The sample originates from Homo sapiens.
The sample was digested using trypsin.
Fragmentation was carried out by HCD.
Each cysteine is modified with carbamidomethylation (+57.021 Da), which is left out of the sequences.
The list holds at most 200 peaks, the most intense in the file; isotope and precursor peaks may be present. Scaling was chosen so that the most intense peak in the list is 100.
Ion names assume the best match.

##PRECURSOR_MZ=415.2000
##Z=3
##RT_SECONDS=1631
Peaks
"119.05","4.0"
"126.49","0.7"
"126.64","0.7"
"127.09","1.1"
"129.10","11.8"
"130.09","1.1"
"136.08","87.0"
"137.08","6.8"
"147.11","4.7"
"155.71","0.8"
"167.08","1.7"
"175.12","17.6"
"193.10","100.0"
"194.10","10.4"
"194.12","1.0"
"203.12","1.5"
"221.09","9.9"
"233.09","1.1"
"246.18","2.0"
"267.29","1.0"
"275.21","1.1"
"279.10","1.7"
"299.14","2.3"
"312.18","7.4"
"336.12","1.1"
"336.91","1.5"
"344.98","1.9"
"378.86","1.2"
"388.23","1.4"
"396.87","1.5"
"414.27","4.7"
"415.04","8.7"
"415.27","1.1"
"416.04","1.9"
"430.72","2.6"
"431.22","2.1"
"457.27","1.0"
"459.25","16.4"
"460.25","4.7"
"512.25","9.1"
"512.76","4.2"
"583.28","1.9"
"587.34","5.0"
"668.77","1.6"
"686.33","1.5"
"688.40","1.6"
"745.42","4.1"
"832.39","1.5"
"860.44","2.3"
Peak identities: y1 +R (175.12); y2 +H (312.18); y3 +F (459.25); y4 +K (587.34); y5 +T (688.40); y6 +G (745.42); y7 +N[Deamidated] (860.44); y7^2+ (430.72); y8^2+ +Y (512.25); b2 +GY (221.09); a2 (193.10); int YN[Deamidated] (279.10); int YN[Deamidated]G (336.12); immonium Y (136.08); immonium Y iso1 (137.08); a2 iso1 (194.10); y7^2+ iso1 (431.22); y3 iso1 (460.25); y8^2+ iso1 (512.76)
Top candidate: GYYN[Deamidated]GTKFHR - 99%
Modified residues: deamidation on N4
Calculated monoisotopic mass: 1242.5782 Da
Mass error: -0.0 ppm
Explained intensity: 81%
Bonds covered: 8 of 9
From protein: Peptidyl-prolyl cis-trans isomerase-like 1 (PPIL1, Q9Y3C6)
Taxon: Homo sapiens
Precursor neutral mass: 1242.578 Da
Residues the ladder does not order: G1-Y2